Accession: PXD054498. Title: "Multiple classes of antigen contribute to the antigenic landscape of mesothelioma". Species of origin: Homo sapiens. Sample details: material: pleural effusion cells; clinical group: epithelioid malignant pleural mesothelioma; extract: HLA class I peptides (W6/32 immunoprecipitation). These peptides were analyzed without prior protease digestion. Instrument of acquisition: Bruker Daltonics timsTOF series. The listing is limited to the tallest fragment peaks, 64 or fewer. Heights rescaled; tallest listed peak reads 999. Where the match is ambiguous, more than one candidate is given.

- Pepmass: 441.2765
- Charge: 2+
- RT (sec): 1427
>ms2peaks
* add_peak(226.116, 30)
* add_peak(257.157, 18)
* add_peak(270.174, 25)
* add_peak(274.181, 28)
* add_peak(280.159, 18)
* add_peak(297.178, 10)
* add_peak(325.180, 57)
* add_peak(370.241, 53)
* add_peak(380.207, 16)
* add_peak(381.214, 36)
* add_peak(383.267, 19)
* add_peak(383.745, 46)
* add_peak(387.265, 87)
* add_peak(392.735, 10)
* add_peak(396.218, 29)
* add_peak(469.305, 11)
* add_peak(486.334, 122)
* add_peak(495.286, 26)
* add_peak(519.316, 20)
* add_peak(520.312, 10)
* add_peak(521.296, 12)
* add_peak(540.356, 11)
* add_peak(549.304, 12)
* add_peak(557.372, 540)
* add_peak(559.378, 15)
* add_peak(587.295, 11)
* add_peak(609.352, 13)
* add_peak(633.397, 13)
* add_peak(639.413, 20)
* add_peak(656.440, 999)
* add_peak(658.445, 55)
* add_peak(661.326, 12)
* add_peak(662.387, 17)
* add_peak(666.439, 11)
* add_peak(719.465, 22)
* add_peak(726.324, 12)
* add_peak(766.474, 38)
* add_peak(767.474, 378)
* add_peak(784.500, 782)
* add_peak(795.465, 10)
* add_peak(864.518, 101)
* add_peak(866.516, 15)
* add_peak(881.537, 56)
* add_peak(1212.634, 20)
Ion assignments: 226.116 is b2 | 257.157 is y2-NH3 | 270.174 is int(VAV) | 274.181 is y2 | 325.180 is b3 | 370.241 is y3-NH3 | 383.267 is int(VAVI) | 387.265 is y3 | 396.218 is b4 | 469.305 is y4-NH3 | 486.334 is y4 | 495.286 is b5 | 540.356 is y5-NH3 | 557.372 is y5 | 639.413 is y6-NH3 | 656.440 is y6 | 767.474 is y7-NH3 | 784.500 is y7 | 881.537 is prec
First choice: PQVAVIVR - near certain
Precursor mass error: -12.5 ppm
Intensity explained: 86%
Backbone bonds with an ion: 6 of 7
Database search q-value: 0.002
Neutral mass: 880.538 Da
Order not fixed by the main ion series: V7-R8